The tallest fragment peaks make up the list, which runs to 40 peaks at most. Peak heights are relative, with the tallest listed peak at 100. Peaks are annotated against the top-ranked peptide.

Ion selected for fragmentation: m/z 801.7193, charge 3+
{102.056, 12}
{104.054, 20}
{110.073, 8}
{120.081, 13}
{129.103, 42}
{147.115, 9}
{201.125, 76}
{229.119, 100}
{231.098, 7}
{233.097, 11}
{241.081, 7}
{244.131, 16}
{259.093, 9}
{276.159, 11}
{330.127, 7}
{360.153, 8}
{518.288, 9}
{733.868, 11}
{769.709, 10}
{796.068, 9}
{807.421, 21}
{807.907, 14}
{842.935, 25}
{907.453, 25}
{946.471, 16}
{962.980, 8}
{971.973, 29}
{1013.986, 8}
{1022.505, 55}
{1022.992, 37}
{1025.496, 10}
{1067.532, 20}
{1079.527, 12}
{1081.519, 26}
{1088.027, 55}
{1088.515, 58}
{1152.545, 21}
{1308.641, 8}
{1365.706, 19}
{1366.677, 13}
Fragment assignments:
* 147.115 = y1 +K
* 276.159 = y2 +E
* 518.288 = y4 +LE
* 946.471 = y8
* 1365.706 = y12
* 733.868 = y13++ +T
* 807.421 = y14++ +F
* 842.935 = y15++ +A
* 907.453 = y16++ +E
* 971.973 = y17++ +E
* 1022.505 = y18++ +T
* 1088.027 = y19++ +M
* 1152.545 = y20++ +E
* 229.119 = b2 +VE
* 129.103 = y1-H2O
* 962.980 = y17-H2O++
* 1013.986 = y18-NH3++
* 1079.527 = y19-NH3++
* 201.125 = a2
* 231.098 = internal TE
* 233.097 = internal MT
* 244.131 = internal KD
* 259.093 = internal EE
* 102.056 = immonium E
* 104.054 = immonium M
* 120.081 = immonium F
Proposed sequence: VEMTEEAFTGSFKDLEALEEK
Probability correct: 99%
Cleavages seen: 13 of 20; Neutral mass: 2402.136 Da; Peptide ends: one end was not made by the enzyme

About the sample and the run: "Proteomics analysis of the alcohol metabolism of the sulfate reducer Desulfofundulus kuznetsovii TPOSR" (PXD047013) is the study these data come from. Source organism: Desulfofundulus sp. TPOSR. Cell pellets sonicated in Tris-HCl, reduced (DTT), denatured (urea), alkylated (acrylamide), protein aggregation capture on magnetic beads, trypsin digestion, C8 cleanup; nanoLC C18 50 min gradient, Orbitrap Exploris 480 MS/MS, label-free quantification. Recorded for this sample: strain: TPOSR (DSM 110707); genome: GCF_011393055.1; material: cells; treatment: methanol (20 mM) as electron donor; time: mid-exponential phase. Digest: trypsin. The mass spectrometer used was Orbitrap Exploris 480, with HCD as the fragmentation method.